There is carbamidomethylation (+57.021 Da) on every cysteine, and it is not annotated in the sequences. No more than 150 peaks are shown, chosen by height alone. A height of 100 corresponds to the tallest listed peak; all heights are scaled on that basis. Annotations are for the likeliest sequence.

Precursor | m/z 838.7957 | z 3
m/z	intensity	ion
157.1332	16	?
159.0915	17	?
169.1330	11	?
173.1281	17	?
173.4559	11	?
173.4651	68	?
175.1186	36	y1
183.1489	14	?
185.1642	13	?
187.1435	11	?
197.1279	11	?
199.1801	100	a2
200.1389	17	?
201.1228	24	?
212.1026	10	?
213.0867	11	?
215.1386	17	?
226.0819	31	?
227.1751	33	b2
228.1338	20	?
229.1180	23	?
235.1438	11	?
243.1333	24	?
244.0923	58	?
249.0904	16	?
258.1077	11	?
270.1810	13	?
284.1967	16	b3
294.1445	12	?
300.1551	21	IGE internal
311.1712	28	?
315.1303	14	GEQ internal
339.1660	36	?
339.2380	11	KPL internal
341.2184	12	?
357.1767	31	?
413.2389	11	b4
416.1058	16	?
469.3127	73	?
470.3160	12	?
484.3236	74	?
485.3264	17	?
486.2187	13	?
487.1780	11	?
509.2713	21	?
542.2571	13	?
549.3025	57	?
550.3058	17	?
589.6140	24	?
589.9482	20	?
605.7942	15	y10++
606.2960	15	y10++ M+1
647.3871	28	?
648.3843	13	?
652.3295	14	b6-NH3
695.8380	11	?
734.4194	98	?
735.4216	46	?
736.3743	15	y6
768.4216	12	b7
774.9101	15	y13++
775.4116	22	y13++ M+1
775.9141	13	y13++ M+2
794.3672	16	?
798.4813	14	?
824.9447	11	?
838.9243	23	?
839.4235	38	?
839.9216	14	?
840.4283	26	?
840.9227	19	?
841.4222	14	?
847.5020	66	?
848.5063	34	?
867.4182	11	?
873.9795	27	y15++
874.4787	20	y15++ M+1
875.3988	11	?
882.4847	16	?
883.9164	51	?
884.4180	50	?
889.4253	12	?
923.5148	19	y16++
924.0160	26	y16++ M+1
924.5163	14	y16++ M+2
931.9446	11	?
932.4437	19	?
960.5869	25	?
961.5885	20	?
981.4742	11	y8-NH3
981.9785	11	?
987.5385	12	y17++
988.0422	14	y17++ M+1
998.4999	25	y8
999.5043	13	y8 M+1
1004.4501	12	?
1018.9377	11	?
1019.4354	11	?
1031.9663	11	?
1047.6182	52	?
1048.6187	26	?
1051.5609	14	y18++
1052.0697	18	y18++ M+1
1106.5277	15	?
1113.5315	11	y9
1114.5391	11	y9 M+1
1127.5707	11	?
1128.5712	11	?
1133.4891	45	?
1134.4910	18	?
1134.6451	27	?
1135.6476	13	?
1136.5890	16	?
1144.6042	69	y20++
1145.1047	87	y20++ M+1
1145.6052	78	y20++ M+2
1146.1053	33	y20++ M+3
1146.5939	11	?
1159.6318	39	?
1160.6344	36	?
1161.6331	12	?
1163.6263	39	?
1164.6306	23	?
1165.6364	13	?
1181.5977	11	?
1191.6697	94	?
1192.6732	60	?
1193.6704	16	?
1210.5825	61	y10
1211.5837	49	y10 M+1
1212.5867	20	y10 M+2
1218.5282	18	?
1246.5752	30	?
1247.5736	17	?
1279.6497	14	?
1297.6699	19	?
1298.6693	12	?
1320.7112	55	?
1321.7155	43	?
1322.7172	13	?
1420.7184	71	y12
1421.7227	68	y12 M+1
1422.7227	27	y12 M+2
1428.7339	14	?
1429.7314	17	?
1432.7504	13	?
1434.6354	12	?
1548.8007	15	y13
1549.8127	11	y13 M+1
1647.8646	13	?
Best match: LIGEQQVVVKPLPDYVNNYGIR, probability 0.99
Modifications: none
Theoretical neutral mass: 2513.3642 Da
Error: +0.4 ppm
Explained intensity: 31%
Bond coverage: 13 of 21
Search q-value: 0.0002

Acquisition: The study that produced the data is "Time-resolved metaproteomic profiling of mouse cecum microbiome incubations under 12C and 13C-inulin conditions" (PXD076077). The digestion used trypsin. Fragmentation: HCD; instrument: Orbitrap Fusion.